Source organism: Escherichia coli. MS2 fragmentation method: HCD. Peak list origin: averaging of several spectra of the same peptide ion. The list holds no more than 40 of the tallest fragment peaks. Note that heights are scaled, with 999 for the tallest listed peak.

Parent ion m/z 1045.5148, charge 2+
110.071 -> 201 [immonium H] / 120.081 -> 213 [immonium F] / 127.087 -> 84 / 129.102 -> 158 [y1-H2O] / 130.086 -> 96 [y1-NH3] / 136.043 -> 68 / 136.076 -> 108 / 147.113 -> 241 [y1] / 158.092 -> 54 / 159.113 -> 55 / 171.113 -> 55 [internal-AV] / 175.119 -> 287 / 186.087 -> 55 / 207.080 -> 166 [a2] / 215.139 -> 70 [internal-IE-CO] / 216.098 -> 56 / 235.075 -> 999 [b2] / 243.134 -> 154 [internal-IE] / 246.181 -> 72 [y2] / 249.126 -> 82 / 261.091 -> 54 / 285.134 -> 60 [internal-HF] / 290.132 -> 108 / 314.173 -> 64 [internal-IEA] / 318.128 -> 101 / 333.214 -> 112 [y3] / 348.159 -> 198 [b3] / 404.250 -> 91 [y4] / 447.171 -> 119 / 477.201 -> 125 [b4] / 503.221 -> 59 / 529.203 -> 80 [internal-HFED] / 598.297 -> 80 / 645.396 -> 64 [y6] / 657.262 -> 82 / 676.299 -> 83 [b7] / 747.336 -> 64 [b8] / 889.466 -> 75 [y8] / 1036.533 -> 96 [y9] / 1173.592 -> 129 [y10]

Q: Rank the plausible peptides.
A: AM[Dioxidation]IEAGAAAVHFEDQLASVK, firm, 99%

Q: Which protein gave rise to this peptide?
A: Isocitrate lyase (aceA, P0A9G6), residues 174 to 193.

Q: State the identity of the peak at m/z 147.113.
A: The ion y1 gives the peak at m/z 147.113; it corresponds to the last residue (K), charge 1+.

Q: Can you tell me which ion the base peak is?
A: At m/z 235.075 the ion is b2, which denotes the first 2 residues (AM), charge 1+.